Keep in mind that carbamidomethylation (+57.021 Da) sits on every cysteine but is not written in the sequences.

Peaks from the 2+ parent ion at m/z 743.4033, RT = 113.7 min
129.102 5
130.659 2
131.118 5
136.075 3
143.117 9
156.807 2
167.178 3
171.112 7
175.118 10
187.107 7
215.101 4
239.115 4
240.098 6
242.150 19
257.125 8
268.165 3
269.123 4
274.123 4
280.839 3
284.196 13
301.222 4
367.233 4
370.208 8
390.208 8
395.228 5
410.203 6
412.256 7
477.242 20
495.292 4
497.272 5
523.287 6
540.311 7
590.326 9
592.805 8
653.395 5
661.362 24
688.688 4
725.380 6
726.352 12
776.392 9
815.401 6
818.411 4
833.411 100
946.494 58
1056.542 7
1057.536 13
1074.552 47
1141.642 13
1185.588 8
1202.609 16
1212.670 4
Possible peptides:
1. GLLQQIGDALSSQR (secure)
Mods: none | Chemical formula: C62H108N20O22 | Mass error: -1.8 ppm | Explained intensity: 79% | Backbone bonds with an ion: 11 of 13 | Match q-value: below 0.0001 | Taxon: Homo sapiens | Order taken from the database: G1-L2, S12-Q13
Marked peaks:
143.117 → a2
171.112 → b2
175.118 → y1
242.150 → internal LQ
257.125 → internal QQ
284.196 → b3
370.208 → internal LQQ
390.208 → y3
395.228 → b4-17
412.256 → b4
477.242 → y4
523.287 → b5-17
540.311 → b5
590.326 → y5
592.805 → y11-18(2+)
653.395 → b6
661.362 → y6
776.392 → y7
815.401 → y8-18
833.411 → y8
946.494 → y9
1056.542 → y10-18
1057.536 → y10-17
1074.552 → y10
1185.588 → y11-17
1202.609 → y11

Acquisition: The sample is from Homo sapiens. Conditions of this sample: material: retinal pigment epithelium, organelle-enriched fraction; clinical group: no AMD (Minnesota Grading System stage 1). The proteins had been digested by trypsin. These spectra were measured on Orbitrap Fusion Lumos.